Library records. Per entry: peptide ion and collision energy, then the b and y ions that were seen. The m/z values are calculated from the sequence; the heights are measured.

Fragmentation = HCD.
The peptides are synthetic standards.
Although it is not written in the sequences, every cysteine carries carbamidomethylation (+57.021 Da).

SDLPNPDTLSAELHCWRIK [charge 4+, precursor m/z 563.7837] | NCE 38
m/z 147.113 (I 40) [y1]
m/z 203.066 (I 40) [b2]
m/z 260.197 (I 14) [y2]
m/z 316.150 (I 23) [b3]
m/z 413.203 (I 8) [b4]
m/z 416.298 (I 15) [y3]
m/z 450.237 (I 51) [y6^2]
m/z 506.779 (I 26) [y7^2]
m/z 527.246 (I 17) [b5]
m/z 571.300 (I 14) [y8^2]
m/z 602.377 (I 32) [y4]
m/z 606.819 (I 27) [y9^2]
m/z 650.335 (I 97) [y10^2]
m/z 706.877 (I 18) [y11^2]
m/z 757.401 (I 32) [y12^2]
m/z 762.408 (I 100) [y5]
m/z 814.914 (I 15) [y13^2]
m/z 863.441 (I 17) [y14^2]
m/z 899.467 (I 84) [y6]
m/z 1012.551 (I 39) [y7]
m/z 1141.594 (I 25) [y8]
m/z 1212.631 (I 11) [y9]
m/z 1299.663 (I 29) [y10]

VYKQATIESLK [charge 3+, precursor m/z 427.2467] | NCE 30
m/z 147.113 (I 68) [y1]
m/z 260.197 (I 25) [y2]
m/z 263.139 (I 14) [b2]
m/z 295.181 (I 7) [y5^2]
m/z 295.668 (I 2) [b5^2]
m/z 346.192 (I 3) [b6^2]
m/z 347.229 (I 66) [y3]
m/z 476.271 (I 100) [y4]
m/z 509.301 (I 65) [y9^2]
m/z 519.293 (I 13) [b4]
m/z 589.356 (I 79) [y5]
m/z 590.832 (I 40) [y10^2]
m/z 690.403 (I 47) [y6]
m/z 691.377 (I 31) [b6]
m/z 761.440 (I 71) [y7]
m/z 889.499 (I 98) [y8]

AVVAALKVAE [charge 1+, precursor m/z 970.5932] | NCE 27
m/z 171.113 (I 2) [b2]
m/z 270.181 (I 8) [b3]
m/z 318.166 (I 1) [y3]
m/z 341.218 (I 18) [b4]
m/z 412.255 (I 67) [b5]
m/z 446.261 (I 24) [y4]
m/z 525.340 (I 55) [b6]
m/z 559.345 (I 11) [y5]
m/z 630.382 (I 6) [y6]
m/z 653.434 (I 20) [b7]
m/z 701.419 (I 5) [y7]
m/z 752.503 (I 100) [b8]
m/z 800.488 (I 2) [y8]
m/z 823.540 (I 36) [b9]

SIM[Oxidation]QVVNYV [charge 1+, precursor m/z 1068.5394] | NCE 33
m/z 201.123 (I 29) [b2]
m/z 348.159 (I 100) [b3]
m/z 476.217 (I 83) [b4]
m/z 575.286 (I 55) [b5]

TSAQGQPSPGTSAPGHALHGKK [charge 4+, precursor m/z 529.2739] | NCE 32
m/z 147.113 (I 3) [y1]
m/z 189.087 (I 10) [b2]
m/z 260.124 (I 2) [b3]
m/z 275.208 (I 2) [y2]
m/z 332.229 (I 4) [y3]
m/z 388.183 (I 9) [b4]
m/z 395.738 (I 1) [y7^2]
m/z 445.204 (I 5) [b5]
m/z 453.249 (I 27) [y14^3]
m/z 469.288 (I 4) [y4]
m/z 472.775 (I 13) [y9^2]
m/z 508.293 (I 3) [y10^2]
m/z 514.611 (I 3) [y16^3]
m/z 551.809 (I 6) [y11^2]
m/z 573.263 (I 24) [b6]
m/z 582.372 (I 3) [y5]
m/z 602.333 (I 8) [y12^2]
m/z 630.844 (I 17) [y13^2]
m/z 653.409 (I 5) [y6]
m/z 679.370 (I 100) [y14^2]
m/z 722.886 (I 5) [y15^2]
m/z 757.348 (I 2) [b8]
m/z 771.413 (I 10) [y16^2]
m/z 790.468 (I 2) [y7]
m/z 847.490 (I 2) [y8]
m/z 863.953 (I 1) [y18^2]
m/z 944.542 (I 27) [y9]
m/z 1015.580 (I 3) [y10]
m/z 1102.612 (I 3) [y11]
m/z 1260.681 (I 1) [y13]

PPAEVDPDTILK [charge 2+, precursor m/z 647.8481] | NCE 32
m/z 147.113 (I 100) [y1]
m/z 195.113 (I 7) [b2]
m/z 260.197 (I 75) [y2]
m/z 266.150 (I 17) [b3]
m/z 395.193 (I 21) [b4]
m/z 474.329 (I 31) [y4]
m/z 494.261 (I 20) [b5]
m/z 599.322 (I 58) [y11^2]
m/z 609.288 (I 89) [b6]
m/z 686.408 (I 63) [y6]
m/z 801.435 (I 15) [y7]
m/z 821.368 (I 32) [b8]
m/z 900.504 (I 12) [y8]
m/z 922.415 (I 37) [b9]
m/z 1029.546 (I 11) [y9]
m/z 1035.499 (I 28) [b10]
m/z 1100.583 (I 21) [y10]
m/z 1197.636 (I 24) [y11]

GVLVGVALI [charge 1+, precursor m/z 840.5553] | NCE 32
m/z 157.097 (I 17) [b2]
m/z 245.186 (I 13) [y2]
m/z 270.181 (I 100) [b3]
m/z 316.223 (I 4) [y3]
m/z 369.250 (I 25) [b4]
m/z 426.271 (I 51) [b5]
m/z 525.340 (I 18) [b6]
m/z 571.381 (I 3) [y6]
m/z 596.377 (I 25) [b7]
m/z 684.465 (I 1) [y7]
m/z 709.461 (I 5) [b8]

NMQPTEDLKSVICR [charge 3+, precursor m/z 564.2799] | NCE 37
m/z 175.119 (I 16) [y1]
m/z 246.091 (I 19) [b2]
m/z 335.150 (I 14) [y2]
m/z 374.149 (I 14) [b3]
m/z 381.718 (I 6) [y6^2]
m/z 438.260 (I 7) [y7^2]
m/z 448.234 (I 22) [y3]
m/z 495.774 (I 7) [y8^2]
m/z 547.302 (I 18) [y4]
m/z 560.295 (I 8) [y9^2]
m/z 610.819 (I 21) [y10^2]
m/z 634.334 (I 100) [y5]
m/z 659.345 (I 40) [y11^2]
m/z 762.429 (I 45) [y6]
m/z 875.513 (I 27) [y7]
m/z 990.540 (I 22) [y8]
m/z 1119.583 (I 16) [y9]
m/z 1220.630 (I 18) [y10]
m/z 1317.683 (I 3) [y11]

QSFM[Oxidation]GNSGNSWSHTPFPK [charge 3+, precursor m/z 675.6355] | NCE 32
m/z 147.113 (I 7) [y1]
m/z 216.098 (I 7) [b2]
m/z 244.166 (I 100) [y2]
m/z 363.700 (I 6) [y6^2]
m/z 391.234 (I 6) [y3]
m/z 407.216 (I 4) [y7^2]
m/z 488.287 (I 41) [y4]
m/z 543.772 (I 7) [y9^2]
m/z 589.334 (I 23) [y5]
m/z 600.793 (I 5) [y10^2]
m/z 629.304 (I 5) [y11^2]
m/z 672.820 (I 8) [y12^2]
m/z 726.393 (I 12) [y6]
m/z 758.352 (I 43) [y14^2]
m/z 813.425 (I 30) [y7]
m/z 905.404 (I 4) [y16^2]
m/z 999.505 (I 7) [y8]
m/z 1086.537 (I 7) [y9]